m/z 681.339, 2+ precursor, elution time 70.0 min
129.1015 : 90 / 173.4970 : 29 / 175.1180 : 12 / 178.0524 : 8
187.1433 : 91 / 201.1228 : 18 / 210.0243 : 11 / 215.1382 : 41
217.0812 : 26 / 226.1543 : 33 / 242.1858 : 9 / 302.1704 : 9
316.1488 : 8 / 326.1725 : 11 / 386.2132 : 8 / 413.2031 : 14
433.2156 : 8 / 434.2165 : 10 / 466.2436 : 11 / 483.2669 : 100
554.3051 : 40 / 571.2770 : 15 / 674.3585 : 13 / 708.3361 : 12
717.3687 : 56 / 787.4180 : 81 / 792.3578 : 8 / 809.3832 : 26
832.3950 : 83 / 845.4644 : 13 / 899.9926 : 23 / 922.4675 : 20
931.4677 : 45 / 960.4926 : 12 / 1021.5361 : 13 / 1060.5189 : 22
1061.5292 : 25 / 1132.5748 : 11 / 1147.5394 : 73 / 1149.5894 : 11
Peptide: TLSEVDYAPGPGR, probability 0.99
Modifications: none
Molecular formula: C59H92N16O21
Calculated mass: 1360.6623 Da
Cleavages seen: 9 of 12
Source protein: Phosphatidylinositol 3,4,5-trisphosphate 5-phosphatase 2 (Inppl1, Q6P549)
Residues: 1130-1142
Stretches of unproven order: T1-L2, G10-G12
Fragment assignments: 175.1180 y1 | 187.1433 a2 | 201.1228 LS internal | 215.1382 b2 | 217.0812 SE internal | 302.1704 b3 | 316.1488 SEV internal | 386.2132 y4 | 413.2031 b4-H2O | 466.2436 y9++ | 483.2669 y5 | 554.3051 y6 | 717.3687 y7 | 832.3950 y8 | 931.4677 y9 | 1060.5189 y10 | 1061.5292 y10 isotope | 1147.5394 y11
Likely interfering peptide: LKPKPIDVQVITHHMQR (3+, m/z 680.72): 242.1858 b2 | 434.2165 y3 | 571.2770 y4 | 708.3361 y5 | 809.3832 y6 | 922.4675 y7 | 1021.5361 y8 | 1149.5894 y9

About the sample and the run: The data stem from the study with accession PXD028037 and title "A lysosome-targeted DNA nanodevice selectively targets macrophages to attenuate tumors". The specimen is from Mus musculus. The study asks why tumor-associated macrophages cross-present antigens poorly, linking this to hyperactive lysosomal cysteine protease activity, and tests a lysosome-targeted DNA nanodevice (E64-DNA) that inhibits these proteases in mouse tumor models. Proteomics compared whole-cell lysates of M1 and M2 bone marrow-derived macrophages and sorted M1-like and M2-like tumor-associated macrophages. For digestion, trypsin was used. Which instrument and fragmentation? Orbitrap Fusion Lumos and HCD.